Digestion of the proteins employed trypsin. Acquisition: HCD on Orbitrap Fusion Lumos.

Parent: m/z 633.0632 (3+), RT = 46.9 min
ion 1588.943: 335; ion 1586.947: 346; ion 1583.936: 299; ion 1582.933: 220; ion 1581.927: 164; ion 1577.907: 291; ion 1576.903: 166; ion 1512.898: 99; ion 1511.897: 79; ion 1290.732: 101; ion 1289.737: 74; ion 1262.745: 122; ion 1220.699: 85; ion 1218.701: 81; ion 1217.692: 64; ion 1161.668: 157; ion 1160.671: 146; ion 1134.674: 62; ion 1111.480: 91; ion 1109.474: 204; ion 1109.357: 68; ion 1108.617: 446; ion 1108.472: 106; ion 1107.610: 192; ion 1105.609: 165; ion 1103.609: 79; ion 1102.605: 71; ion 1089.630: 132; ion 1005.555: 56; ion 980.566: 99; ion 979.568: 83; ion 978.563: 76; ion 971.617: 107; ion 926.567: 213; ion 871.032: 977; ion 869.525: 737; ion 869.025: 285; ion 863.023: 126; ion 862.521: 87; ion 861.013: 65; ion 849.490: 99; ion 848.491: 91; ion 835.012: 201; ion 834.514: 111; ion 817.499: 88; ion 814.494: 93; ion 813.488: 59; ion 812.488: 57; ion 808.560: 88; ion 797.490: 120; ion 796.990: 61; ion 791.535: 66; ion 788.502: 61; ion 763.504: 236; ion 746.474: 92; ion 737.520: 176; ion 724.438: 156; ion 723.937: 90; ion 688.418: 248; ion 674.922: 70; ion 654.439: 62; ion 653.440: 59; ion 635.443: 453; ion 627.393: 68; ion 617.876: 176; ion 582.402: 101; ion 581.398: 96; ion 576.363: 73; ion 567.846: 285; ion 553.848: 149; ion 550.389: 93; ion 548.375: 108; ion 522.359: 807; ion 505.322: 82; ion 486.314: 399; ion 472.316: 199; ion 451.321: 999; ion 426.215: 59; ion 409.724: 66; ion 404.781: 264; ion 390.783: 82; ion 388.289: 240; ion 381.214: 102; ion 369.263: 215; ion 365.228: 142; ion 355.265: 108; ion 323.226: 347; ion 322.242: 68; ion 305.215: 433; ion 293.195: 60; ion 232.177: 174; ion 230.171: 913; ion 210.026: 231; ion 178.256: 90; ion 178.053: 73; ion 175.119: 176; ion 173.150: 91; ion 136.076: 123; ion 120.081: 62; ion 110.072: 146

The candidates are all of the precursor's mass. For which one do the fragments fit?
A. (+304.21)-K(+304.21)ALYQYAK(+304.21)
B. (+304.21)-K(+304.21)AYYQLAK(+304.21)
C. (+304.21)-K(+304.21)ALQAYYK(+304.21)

Option B: (+304.21)-K(+304.21)AYYQLAK(+304.21). Series b and y, matched ions: 11 for A, 18 for B and 9 for C.

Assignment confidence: 99%
Peak annotations: imm Y (136.076), cleaved tag (305.215), b1^2+ (369.263), b2^2+ (404.781), y1 (451.321), b3^2+ (486.314), y2 (522.359), b4^2+ (567.846), precursor-NH3^3+ (627.393), y3 (635.443), b6^2+ (688.418), b7^2+ (723.937), b7^2+ iso1 (724.438), b1 (737.520), y4-NH3 (746.474), y4 (763.504), b2-NH3 (791.535), b2 (808.560), y5 (926.567), b3 (971.617), y6 (1089.630), b4 (1134.674), y7 (1160.671), y7 iso1 (1161.668), b5 (1262.745)